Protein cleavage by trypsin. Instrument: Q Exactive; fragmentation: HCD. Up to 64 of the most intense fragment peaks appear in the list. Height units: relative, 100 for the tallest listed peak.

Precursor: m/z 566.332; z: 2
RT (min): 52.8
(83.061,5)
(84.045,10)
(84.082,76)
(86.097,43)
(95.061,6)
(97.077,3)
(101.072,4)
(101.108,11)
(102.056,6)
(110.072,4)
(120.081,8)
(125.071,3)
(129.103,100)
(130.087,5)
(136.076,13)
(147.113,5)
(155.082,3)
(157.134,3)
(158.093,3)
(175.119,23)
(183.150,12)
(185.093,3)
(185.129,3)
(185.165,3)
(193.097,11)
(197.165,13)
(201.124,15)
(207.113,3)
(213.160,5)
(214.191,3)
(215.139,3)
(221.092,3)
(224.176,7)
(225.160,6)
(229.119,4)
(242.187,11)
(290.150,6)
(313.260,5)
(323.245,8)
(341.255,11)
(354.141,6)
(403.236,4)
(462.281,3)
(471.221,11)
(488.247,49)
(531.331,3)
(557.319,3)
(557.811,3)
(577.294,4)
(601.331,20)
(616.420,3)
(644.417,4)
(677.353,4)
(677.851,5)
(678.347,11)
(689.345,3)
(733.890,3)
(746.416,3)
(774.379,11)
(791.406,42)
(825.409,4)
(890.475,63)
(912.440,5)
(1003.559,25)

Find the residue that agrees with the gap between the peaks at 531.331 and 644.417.
Gap: 113.086 | Match: leucine or isoleucine (L/I) | Residue mass: 113.084

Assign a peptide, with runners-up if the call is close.
KLVW[Trp->Kynurenin]IPSER (confidence 90%)

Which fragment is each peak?
84.045 imm(E-H2O); 84.082 imm(K-NH3); 86.097 imm(L/I); 101.108 a1; 102.056 imm(E); 158.093 y1-NH3; 175.119 y1; 185.093 int. PS; 185.165 int. LV-CO; 213.160 int. LV; 214.191 a2; 224.176 b2-H2O; 225.160 b2-NH3; 242.187 b2; 290.150 int. VW[Trp->Kynurenin]; 313.260 a3; 323.245 b3-H2O; 341.255 b3; 403.236 int. LVW[Trp->Kynurenin]; 471.221 y4-NH3; 488.247 y4; 531.331 b4; 601.331 y5; 616.420 a5; 644.417 b5; 774.379 y6-NH3; 791.406 y6; 890.475 y7; 1003.559 y8

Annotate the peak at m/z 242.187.
m/z 242.187 is b2: the first 2 residues (KL), charge 1+.

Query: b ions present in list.
b2, b3, b4 and b5.

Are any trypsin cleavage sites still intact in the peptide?
1, located after K1.